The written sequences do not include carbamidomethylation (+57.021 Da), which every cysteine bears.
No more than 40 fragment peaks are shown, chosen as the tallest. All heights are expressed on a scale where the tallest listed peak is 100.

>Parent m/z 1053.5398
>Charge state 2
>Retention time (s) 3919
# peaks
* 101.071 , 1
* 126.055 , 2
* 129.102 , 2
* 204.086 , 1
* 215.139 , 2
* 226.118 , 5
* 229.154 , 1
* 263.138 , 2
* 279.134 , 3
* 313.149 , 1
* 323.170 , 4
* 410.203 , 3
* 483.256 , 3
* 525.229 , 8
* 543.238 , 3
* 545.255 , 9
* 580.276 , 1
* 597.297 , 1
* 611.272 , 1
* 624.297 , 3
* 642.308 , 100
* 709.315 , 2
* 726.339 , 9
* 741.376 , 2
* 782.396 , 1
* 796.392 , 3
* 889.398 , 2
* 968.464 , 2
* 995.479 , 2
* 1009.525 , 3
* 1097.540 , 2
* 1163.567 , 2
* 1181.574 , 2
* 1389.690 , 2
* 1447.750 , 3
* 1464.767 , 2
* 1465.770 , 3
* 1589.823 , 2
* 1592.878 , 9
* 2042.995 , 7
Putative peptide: GLIPGSLQNEPTASVPPQSDV
Confidence: tentative
Lower-ranked matches: none in contention
Precursor neutral mass: 2105.065 Da
Fragment matches:
mz,ion
101.071,imm(Q)
226.118,int(PQ)
313.149,int(PQS)
323.170,int(PPQ)
410.203,int(PPQS)
483.256,int(PGSLQ)
525.229,int(PPQSD)
545.255,y5+
597.297,int(PGSLQN)
624.297,y6-H2O+
642.308,y6+
741.376,y7+
1009.525,b10+
1097.540,y11+
1447.750,b15-NH3+
1464.767,b15+
1465.770,b15+ iso1

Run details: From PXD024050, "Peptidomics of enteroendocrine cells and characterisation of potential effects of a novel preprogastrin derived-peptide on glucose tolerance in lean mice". Species sampled: Mus musculus. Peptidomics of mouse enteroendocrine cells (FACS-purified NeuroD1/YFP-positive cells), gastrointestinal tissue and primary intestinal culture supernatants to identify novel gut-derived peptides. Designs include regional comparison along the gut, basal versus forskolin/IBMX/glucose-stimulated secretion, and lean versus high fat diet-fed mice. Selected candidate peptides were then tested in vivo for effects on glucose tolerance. Digestion protocol: none (no protease). The measurements were made on Q Exactive.